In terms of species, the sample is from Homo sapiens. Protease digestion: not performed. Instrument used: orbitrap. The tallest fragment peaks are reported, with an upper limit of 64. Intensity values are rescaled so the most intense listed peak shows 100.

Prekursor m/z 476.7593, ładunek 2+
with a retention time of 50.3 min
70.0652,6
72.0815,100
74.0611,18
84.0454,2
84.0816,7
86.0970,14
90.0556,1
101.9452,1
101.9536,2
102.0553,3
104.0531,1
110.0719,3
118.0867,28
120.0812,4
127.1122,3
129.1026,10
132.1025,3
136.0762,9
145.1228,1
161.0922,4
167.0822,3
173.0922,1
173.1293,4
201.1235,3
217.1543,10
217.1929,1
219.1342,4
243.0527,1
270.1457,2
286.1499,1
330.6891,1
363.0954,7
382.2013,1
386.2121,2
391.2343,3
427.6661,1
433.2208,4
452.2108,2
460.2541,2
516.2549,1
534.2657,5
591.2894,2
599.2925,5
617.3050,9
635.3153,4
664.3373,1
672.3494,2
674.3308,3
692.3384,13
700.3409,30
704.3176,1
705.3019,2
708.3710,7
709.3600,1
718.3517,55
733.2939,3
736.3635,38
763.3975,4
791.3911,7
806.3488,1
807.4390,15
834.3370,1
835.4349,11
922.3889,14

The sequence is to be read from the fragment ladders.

The precursor ion (m/z 476.7593, charge 2+) has a neutral mass of 951.504 Da.

From the N-terminus, the b series, with one proton (1.007) as its origin:
b2 286.1499: +285.1426 = possibly E + R, or V + W
b3 433.2208: +147.0709 = F
b4 534.2657: +101.0449 = T
b5 635.3153: +101.0496 = T
b6 736.3635: +101.0482 = T
b7 835.4349: +99.0714 = V
Final b -> MH+ less water: 99.07 = V

Reading, N- to C-terminus: [285.1426 Da]FTTTVV (unresolved stretches are given as masses).

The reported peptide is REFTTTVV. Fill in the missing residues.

285.1426 Da is RE, whose residues add up to 285.144.
Total: 951.503 Da calculated, 951.504 Da from the precursor.

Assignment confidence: very high
Assignments: y(1) = 118.0867; y(2) = 217.1543; b(2) = 286.1499; b(3) = 433.2208; b(4) = 534.2657; b(5) = 635.3153; b(6) = 736.3635; b(7) = 835.4349; b(4)-H2O = 516.2549; b(5)-H2O = 617.3050; b(6)-H2O = 718.3517; a(6) = 708.3710; a(7) = 807.4390; int(TV-CO) = 173.1293; int(TV) = 201.1235; imm(V) = 72.0815; imm(T) = 74.0611; imm(E-H2O) = 84.0454; imm(E) = 102.0553; imm(F) = 120.0812